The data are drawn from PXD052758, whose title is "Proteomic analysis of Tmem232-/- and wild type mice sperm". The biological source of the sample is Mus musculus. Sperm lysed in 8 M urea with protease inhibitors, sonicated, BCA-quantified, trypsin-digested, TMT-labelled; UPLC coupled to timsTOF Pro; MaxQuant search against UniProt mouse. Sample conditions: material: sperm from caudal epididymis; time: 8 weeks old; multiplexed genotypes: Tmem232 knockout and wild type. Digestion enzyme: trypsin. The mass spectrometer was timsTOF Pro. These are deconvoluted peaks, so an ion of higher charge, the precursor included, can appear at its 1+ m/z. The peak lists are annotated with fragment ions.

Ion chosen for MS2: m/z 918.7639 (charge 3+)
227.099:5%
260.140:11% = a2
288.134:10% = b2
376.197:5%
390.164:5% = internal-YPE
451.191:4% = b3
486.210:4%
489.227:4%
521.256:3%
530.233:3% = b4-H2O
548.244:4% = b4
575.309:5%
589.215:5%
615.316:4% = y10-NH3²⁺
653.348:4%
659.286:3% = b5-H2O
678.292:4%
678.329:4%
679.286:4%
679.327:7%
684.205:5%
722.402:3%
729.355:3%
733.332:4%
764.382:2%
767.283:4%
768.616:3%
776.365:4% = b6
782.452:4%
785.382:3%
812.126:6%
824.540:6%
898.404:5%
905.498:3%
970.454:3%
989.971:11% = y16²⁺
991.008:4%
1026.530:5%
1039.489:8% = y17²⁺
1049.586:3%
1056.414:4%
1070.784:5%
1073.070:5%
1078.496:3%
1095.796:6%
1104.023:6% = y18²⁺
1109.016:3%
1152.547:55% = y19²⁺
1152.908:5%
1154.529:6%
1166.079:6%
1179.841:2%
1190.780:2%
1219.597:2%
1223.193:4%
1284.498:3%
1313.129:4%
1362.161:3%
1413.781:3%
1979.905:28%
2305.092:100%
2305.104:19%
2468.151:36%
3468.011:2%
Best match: TWYPEVPSC[+57.0215]QMEVLEDC[+57.0215]RIVSR (confidence 60%)
Neutral mass: 2753.270 Da